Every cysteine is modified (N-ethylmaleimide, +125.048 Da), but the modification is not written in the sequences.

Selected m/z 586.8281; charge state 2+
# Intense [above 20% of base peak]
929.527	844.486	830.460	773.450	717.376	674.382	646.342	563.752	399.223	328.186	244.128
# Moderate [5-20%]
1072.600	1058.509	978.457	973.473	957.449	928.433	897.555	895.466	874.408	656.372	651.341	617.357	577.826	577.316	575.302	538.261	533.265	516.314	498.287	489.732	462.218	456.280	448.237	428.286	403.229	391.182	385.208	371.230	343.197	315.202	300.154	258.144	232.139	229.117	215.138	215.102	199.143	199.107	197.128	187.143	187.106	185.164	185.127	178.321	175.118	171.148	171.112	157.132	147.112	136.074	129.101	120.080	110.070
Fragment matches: y1-H2O 129.10, y1 147.11, b3 244.13, y2-H2O 258.14, internal-LAD 300.15, a4 315.20, b4 343.20, y3 391.18, a5 428.29, b5 456.28, y4 462.22, y5 575.30, precursor-H2O²⁺ 577.83, y6 646.34, y7 717.38, y8 830.46, y9 929.53
Putative peptide: SGVVLAALADEK
Estimated confidence: almost certain
PTMs: none
Calculated monoisotopic mass: 1171.6449 Da
Precursor mass error: -2.7 ppm
Share of listed intensity explained: 33%
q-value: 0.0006
Order not shown by the fragments: S1-V3, D10-E11
Apparently also in the isolation window: VDIAVGTIVER [z=2] - y1 175.12, b2 215.10, b3 328.19, b4 399.22, y3 403.23, y4 516.31, y5 617.36, y6 674.38, y7 773.45, y8 844.49, y10 1072.60

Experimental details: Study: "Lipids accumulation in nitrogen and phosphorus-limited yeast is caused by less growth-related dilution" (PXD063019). Species in the dataset: Yarrowia lipolytica and Rhodotorula toruloides. The sample: strain: IFO0880; material: cells; method: label-free data-dependent acquisition, Orbitrap Fusion Lumos. The digestion used trypsin. Fragmentation method: HCD.